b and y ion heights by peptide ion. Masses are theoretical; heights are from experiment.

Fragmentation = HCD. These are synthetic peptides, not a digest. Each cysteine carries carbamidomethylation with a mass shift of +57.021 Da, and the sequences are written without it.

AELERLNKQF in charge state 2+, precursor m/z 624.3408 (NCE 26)
166.086 4 y1
201.087 15 b2
294.145 25 y2
314.171 4 b3
403.238 2 y6²⁺
422.240 9 y3
443.214 2 b4
477.772 7 b8²⁺
524.301 28 y8²⁺
536.283 5 y4
541.801 100 b9²⁺
588.822 4 y9²⁺
599.315 4 b5
712.399 9 b6
805.468 6 y6
826.442 20 b7
934.510 6 y7
954.537 95 b8
1047.595 10 y8
1082.595 1 b9

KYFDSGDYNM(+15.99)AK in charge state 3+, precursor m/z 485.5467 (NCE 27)
147.113 11 y1
218.150 16 y2
240.118 2 y4²⁺
277.634 1 b4²⁺
292.166 10 b2
321.150 2 b5²⁺
321.649 25 y5²⁺
349.661 1 b6²⁺
365.185 28 y3
379.163 5 y6²⁺
407.674 2 y7²⁺
439.234 22 b3
451.190 2 y8²⁺
479.228 100 y4
554.261 48 b4
619.245 2 b10²⁺
641.293 16 b5
642.292 82 y5
698.314 26 b6
757.319 34 y6
813.341 69 b7
814.340 41 y7
901.372 2 y8
976.405 4 b8
1090.448 2 b9

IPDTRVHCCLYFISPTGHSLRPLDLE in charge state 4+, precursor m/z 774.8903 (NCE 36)
148.060 24 y1
211.144 38 b2
326.171 19 b3
410.227 10 b7²⁺
540.296 10 y9²⁺
570.258 100 b9²⁺
583.320 7 b5
586.308 16 y5
626.800 22 b10²⁺
667.857 29 y12²⁺
682.388 23 b6
708.332 19 b11²⁺
711.373 45 y13²⁺
742.409 18 y6
781.866 15 b12²⁺
819.447 26 b7
838.408 9 b13²⁺
841.449 14 y15²⁺
922.981 9 y16²⁺
942.525 71 y8
1079.584 18 y9
1136.606 25 y10
1139.508 8 b9
1237.654 19 y11
1256.123 7 b21²⁺
1334.706 53 y12
1421.738 43 y13
1534.822 9 y14

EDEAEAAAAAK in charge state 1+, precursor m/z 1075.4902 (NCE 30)
147.113 7 y1
218.150 21 y2
245.077 12 b2
289.187 52 y3
360.224 94 y4
374.119 24 b3
431.261 69 y5
445.157 45 b4
502.298 61 y6
574.199 35 b5
631.341 19 y7
645.236 67 b6
702.378 23 y8
716.273 85 b7
787.310 100 b8
831.421 32 y9
858.348 45 b9
929.385 19 b10

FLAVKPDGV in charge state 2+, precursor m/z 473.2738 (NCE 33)
118.086 11 y1
175.108 1 y2
258.145 27 y5²⁺
261.160 22 b2
290.135 5 y3
332.197 5 b3
343.198 6 y7²⁺
387.187 100 y4
515.282 26 y5
614.351 13 y6
685.388 38 y7
798.472 6 y8

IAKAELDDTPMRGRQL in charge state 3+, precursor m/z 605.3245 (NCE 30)
132.102 21 y1
185.128 12 b2
257.155 7 b5²⁺
384.261 6 b4
429.242 10 y7²⁺
479.766 52 y8²⁺
537.280 21 y9²⁺
594.793 7 y10²⁺
651.335 31 y11²⁺
671.345 12 b12²⁺
715.856 36 y12²⁺
751.375 100 y13²⁺
815.422 33 y14²⁺
850.941 28 y15²⁺

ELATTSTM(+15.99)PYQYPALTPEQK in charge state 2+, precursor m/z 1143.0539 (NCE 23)
275.171 7 y2
501.267 100 y4
516.266 3 b5
602.314 69 y5
603.298 16 b6
704.346 8 b7
715.398 10 y6
851.382 34 b8
883.488 85 y8
885.424 4 y15²⁺
935.948 20 y16²⁺
986.472 32 y17²⁺
1021.991 14 y18²⁺
1046.552 40 y9
1174.610 11 y10
1239.556 12 b11
1402.620 22 b12
1434.726 76 y12
1581.762 11 y13
1683.793 10 b15
1784.841 9 b16

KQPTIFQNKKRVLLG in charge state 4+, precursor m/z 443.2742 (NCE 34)
189.123 9 y2
228.134 4 b4²⁺
257.161 13 b2
302.207 1 y3
354.214 5 b3
358.211 2 b6²⁺
401.584 2 y10³⁺
407.287 2 y7²⁺
422.240 1 b7²⁺
455.261 37 b4
464.309 11 y8²⁺
490.296 7 b12³⁺
505.312 3 y13³⁺
528.338 16 y9²⁺
557.377 9 y5
568.345 9 b5
601.872 100 y10²⁺
658.414 19 y11²⁺
685.472 19 y6
708.938 3 y12²⁺
813.567 10 y7
927.610 20 y8
1055.668 2 y9
1202.737 1 y10

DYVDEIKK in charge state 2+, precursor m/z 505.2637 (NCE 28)
147.113 10 y1
275.208 14 y2
279.098 61 b2
316.684 1 y5²⁺
366.219 10 y6²⁺
378.166 7 b3
388.292 8 y3
447.750 23 y7²⁺
493.193 3 b4
517.334 14 y4
622.235 5 b5
632.361 69 y5
731.430 100 y6
735.320 1 b6
894.493 1 y7

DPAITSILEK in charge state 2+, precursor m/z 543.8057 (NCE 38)
147.113 17 y1
213.087 62 b2
276.155 21 y2
284.124 100 b3
389.239 36 y3
397.208 3 b4
486.292 10 y9²⁺
498.256 1 b5
502.324 9 y4
585.288 1 b6
589.356 17 y5
690.403 57 y6
698.372 1 b7
803.487 26 y7
874.524 22 y8
971.577 1 y9